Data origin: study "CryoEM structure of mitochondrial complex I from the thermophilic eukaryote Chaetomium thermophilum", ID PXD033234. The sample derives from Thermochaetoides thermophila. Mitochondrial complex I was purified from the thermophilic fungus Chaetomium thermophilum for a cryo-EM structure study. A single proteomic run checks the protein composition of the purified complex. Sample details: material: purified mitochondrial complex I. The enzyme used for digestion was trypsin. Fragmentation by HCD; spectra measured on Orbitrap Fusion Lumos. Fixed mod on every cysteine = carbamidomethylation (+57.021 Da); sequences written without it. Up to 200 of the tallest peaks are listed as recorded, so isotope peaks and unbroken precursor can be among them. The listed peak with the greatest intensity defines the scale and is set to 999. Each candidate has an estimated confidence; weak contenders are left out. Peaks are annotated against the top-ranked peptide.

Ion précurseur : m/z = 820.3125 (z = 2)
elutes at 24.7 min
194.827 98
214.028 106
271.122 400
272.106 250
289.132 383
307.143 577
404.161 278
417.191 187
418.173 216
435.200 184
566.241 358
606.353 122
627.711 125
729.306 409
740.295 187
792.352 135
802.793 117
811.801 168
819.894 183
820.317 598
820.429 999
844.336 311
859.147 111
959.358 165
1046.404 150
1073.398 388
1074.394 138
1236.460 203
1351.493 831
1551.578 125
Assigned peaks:
271.122 → b2-H2O
272.106 → b2-NH3
289.132 → b2
307.143 → y2
404.161 → b3
417.191 → y3-H2O
418.173 → y3-NH3
435.200 → y3
566.241 → y4
729.306 → y5
740.295 → y11 2+
811.801 → prec-NH3 2+
820.317 → prec 2+
844.336 → y6
959.358 → y7
1073.398 → y8
1074.394 → y8 M+1
1236.460 → y9
1351.493 → y10
Putative peptide: CKDYNDDYMQCK - 0.99
PTMs: only the fixed ones | Theoretical neutral mass: 1638.6113 Da | Precursor error: -0.5 ppm | Matched intensity: 73% | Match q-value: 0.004 | Protein: NADH-ubiquinone oxidoreductase (CTHT_0010950, G0S0R3) | Residues: 47-58 | Organism: Chaetomium thermophilum | Neutral mass: 1638.610 Da | Stretches of unproven order: C11-K12